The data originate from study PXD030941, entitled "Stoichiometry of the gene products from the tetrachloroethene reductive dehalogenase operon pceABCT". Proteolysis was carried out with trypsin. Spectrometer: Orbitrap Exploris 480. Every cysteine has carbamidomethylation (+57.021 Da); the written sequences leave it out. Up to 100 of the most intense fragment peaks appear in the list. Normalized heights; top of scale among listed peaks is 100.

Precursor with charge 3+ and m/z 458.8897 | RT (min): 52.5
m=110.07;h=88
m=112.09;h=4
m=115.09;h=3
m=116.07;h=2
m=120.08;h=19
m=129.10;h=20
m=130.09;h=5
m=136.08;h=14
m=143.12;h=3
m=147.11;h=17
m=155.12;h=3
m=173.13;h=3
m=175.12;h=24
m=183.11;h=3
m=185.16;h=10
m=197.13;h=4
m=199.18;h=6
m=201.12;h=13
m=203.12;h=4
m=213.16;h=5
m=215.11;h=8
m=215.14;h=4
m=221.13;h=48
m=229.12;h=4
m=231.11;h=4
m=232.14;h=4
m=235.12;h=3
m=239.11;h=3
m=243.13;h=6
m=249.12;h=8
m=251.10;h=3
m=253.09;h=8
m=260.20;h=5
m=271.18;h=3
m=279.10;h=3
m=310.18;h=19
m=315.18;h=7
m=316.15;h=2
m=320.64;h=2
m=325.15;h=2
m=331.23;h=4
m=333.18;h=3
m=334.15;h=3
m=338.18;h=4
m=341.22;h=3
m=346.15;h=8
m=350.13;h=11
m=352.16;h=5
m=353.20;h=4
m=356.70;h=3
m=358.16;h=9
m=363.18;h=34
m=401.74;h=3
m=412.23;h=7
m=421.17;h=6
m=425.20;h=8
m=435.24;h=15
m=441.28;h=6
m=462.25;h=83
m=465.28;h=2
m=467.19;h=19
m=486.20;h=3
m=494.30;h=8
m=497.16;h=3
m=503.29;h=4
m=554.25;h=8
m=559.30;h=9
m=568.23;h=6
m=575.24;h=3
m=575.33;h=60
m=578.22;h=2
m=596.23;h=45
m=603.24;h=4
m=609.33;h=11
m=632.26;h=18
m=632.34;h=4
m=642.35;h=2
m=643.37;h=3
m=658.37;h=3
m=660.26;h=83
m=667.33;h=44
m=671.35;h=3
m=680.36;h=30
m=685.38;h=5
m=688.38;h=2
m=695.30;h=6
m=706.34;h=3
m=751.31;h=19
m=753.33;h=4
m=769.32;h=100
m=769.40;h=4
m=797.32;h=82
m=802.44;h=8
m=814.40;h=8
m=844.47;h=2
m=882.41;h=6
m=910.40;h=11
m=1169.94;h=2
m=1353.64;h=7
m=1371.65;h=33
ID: HDVDEVADYALK (very strong)
Mods: none; Chemical formula: C60H91N15O22; Theoretical neutral mass: 1373.6463 Da; Share of listed intensity explained: 24%
Matched peaks: imm(H) (110.07); y1-H2O (129.10); y1-NH3 (130.09); imm(Y) (136.08); y1 (147.11); b2 (253.09); y2 (260.20); y3 (331.23); b3-H2O (334.15); internal ADY (350.13); b3 (352.16); internal ADYA (421.17); b4 (467.19); y4 (494.30); a5 (568.23); b5-H2O (578.22); b5 (596.23); y5 (609.33); y6 (680.36); b6 (695.30)
Likely interfering peptide: TFLEDYK, charge 2, m/z 458.23; its peaks: b2 (249.12); y2 (310.18); y3 (425.20); y4 (554.25); y5 (667.33); y6 (814.40)